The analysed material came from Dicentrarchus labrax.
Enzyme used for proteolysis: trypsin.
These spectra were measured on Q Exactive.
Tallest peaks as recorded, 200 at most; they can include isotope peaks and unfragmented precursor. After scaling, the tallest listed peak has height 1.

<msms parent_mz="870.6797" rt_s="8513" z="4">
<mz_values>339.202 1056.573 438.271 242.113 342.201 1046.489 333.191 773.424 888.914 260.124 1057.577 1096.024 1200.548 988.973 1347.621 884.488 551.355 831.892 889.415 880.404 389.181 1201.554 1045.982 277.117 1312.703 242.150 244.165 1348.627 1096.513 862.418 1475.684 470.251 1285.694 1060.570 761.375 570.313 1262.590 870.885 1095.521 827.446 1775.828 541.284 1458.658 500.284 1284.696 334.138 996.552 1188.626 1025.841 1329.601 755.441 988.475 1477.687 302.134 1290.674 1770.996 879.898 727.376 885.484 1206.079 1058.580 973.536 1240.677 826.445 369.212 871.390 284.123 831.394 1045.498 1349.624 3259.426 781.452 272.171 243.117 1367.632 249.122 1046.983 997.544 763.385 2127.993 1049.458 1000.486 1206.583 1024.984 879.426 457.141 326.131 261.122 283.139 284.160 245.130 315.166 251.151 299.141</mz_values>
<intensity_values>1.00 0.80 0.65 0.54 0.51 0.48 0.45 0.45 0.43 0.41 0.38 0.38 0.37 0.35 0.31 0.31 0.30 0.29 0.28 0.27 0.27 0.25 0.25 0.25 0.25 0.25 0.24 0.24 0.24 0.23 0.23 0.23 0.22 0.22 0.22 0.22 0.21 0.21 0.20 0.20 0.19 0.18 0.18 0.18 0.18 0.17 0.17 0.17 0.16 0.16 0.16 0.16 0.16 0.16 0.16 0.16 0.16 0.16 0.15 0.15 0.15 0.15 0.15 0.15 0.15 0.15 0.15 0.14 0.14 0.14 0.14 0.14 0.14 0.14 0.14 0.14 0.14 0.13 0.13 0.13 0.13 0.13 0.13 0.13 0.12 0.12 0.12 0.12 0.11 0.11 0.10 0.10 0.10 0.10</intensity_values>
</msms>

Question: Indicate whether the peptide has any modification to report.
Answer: Negative.

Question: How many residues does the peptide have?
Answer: Residues: 31.

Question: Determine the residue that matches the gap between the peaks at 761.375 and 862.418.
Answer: Observed difference: 101.043. Matching residue: threonine (T). Residue mass: 101.048.

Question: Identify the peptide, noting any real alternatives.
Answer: SATFPLQVLGFEVDSINSVQFSNHTGYAHWK (high, 99%)

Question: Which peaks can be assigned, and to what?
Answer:
- y2, 333.191
- y3, 470.251
- y4, 541.284
- y6, 761.375
- y7, 862.418
- y10, 1200.548
- y11, 1347.621
- y12, 1475.684
- y14^2, 831.394
- y15, 1775.828
- y17^2, 988.475
- y18^2, 1045.982
- y19^2, 1095.521
- y23^3, 879.426
- b3, 260.124
- b12, 1290.674
- y11-H2O, 1329.601
- y12-NH3, 1458.658
- y15-NH3^2, 879.898
- b3-H2O, 242.113
- b4-H2O, 389.181
- b7-H2O, 727.376
- b8-H2O, 826.445
- b10-H2O, 996.552
- int. VDS-H2O, 284.123
- int. VDS, 302.134
- int. SIN, 315.166
- int. GFE, 334.138
- int. PLQ, 339.202
- int. PLQV, 438.271
- int. PLQVL, 551.355
- b3-H2O+i, 243.117
- y15-NH3^2+i, 880.404
- y17^2+i, 988.973
- y18^2+i, 1046.489
- y18^2+2i, 1046.983
- y19^2+i, 1096.024
- y10+i, 1201.554
- y11+i, 1348.627
- y11+2i, 1349.624

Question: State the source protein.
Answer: pyridoxal kinase (A0A8C4D8S8), residues 31 to 61; it is shared, with other genes numbering 2.